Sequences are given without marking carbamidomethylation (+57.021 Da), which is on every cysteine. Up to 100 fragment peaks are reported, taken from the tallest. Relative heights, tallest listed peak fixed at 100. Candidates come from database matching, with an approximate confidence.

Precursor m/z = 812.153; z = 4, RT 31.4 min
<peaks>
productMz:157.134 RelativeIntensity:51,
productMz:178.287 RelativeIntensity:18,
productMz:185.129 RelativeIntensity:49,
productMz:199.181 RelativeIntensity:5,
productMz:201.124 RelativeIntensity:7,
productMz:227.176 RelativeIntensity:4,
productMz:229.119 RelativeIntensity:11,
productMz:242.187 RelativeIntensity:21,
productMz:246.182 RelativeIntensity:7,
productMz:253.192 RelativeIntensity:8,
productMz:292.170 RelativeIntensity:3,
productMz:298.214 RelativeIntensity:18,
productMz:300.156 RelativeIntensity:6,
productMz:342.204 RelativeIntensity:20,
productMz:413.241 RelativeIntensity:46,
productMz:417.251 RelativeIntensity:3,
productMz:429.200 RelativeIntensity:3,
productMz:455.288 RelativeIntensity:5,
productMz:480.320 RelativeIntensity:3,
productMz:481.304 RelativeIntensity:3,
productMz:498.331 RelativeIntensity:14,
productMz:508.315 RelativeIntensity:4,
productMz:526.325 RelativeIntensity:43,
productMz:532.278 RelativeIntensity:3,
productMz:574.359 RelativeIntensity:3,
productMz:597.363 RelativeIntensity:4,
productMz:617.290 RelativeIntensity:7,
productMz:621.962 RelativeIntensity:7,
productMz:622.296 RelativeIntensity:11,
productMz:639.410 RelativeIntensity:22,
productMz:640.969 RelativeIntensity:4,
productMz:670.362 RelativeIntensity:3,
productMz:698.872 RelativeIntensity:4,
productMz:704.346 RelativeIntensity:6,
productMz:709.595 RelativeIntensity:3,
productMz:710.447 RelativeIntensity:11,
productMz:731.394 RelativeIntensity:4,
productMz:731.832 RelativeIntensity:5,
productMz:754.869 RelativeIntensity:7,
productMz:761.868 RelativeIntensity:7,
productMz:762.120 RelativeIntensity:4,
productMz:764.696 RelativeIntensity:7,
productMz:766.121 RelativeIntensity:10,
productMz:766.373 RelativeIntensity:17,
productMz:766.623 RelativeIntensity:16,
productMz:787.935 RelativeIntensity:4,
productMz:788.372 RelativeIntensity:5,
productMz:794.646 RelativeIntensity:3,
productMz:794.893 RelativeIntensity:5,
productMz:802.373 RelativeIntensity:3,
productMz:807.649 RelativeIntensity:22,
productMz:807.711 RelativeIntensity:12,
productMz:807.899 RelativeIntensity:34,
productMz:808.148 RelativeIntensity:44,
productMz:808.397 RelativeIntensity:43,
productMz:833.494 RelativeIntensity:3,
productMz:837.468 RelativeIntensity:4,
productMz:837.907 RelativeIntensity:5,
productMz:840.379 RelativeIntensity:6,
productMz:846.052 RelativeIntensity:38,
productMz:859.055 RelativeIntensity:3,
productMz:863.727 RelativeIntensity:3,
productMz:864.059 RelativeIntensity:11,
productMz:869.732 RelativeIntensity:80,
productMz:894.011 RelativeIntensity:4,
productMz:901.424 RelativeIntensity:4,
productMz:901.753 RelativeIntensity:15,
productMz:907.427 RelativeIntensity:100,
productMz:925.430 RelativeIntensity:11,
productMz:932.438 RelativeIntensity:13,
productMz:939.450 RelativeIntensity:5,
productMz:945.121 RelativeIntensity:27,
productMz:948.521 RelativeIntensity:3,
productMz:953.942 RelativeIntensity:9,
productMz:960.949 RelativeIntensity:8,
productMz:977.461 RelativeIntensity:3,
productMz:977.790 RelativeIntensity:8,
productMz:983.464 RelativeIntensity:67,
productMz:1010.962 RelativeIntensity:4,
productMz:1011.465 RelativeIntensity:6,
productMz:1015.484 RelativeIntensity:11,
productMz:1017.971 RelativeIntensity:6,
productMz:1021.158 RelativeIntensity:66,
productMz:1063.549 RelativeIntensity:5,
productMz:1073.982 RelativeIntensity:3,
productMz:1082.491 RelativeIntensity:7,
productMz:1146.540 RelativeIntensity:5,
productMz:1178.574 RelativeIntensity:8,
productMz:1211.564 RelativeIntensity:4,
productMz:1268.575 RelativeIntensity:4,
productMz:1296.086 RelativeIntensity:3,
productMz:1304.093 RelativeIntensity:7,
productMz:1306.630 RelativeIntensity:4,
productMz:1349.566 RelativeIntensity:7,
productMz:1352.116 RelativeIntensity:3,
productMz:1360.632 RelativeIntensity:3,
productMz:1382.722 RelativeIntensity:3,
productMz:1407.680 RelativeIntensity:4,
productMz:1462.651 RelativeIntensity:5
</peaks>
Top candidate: no reliable match
Precursor neutral mass: 3244.583 Da

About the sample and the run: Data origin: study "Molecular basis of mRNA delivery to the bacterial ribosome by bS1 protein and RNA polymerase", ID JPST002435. Material from Escherichia coli was analysed. Sample details: fraction: peptide SEC fraction 6. Digestion enzyme: trypsin. Instrument and fragmentation method: Orbitrap Fusion Lumos, HCD.